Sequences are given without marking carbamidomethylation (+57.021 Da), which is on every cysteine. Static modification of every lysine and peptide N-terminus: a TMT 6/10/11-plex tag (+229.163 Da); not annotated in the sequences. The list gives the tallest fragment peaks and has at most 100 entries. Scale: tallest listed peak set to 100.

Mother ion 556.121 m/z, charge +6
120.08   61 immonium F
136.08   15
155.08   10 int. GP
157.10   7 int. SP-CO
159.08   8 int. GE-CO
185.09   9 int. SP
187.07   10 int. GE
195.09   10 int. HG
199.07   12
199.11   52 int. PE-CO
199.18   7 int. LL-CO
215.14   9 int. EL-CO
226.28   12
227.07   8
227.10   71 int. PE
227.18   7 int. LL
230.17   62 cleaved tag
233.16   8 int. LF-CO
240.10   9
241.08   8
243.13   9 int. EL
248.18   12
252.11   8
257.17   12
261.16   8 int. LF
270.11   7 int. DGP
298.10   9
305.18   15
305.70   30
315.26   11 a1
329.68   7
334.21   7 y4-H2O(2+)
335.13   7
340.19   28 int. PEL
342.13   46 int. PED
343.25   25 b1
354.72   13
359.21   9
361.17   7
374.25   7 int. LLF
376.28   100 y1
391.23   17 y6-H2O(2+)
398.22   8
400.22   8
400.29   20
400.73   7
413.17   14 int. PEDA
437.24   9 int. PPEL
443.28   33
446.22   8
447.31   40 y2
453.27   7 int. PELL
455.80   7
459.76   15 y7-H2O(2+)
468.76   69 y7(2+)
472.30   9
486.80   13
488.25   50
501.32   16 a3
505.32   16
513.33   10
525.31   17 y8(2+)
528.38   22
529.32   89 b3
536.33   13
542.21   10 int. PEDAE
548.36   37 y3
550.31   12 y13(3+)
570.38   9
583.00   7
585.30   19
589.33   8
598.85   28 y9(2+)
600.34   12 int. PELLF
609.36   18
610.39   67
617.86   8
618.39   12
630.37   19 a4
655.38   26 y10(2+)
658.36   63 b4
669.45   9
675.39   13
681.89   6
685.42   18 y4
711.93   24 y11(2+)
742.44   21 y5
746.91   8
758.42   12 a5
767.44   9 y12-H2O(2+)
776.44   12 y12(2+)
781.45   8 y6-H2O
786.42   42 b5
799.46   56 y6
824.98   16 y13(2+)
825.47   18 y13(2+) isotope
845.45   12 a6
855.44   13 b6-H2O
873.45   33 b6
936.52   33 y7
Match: IGEEQSPEDAEDGPPELLFIHGGHTAK (firm, 99%)
Formula: C141[13C]8H229N35[15N]2O49 | Cleavages seen: 18 of 26 | Protein: Histone-binding protein RBBP4 (RBBP4, Q09028) | Order not shown by the fragments: G2-E3, P7-P14

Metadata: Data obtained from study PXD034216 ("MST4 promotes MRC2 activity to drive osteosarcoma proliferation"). The biological source of the sample is Homo sapiens. Sample details: strain: SaOS-2; material: osteosarcoma cells; tmt mix: MST4 overexpression and empty vector control, three replicates each. Digestion enzyme: trypsin. Fragmentation by HCD; spectra measured on Orbitrap Fusion.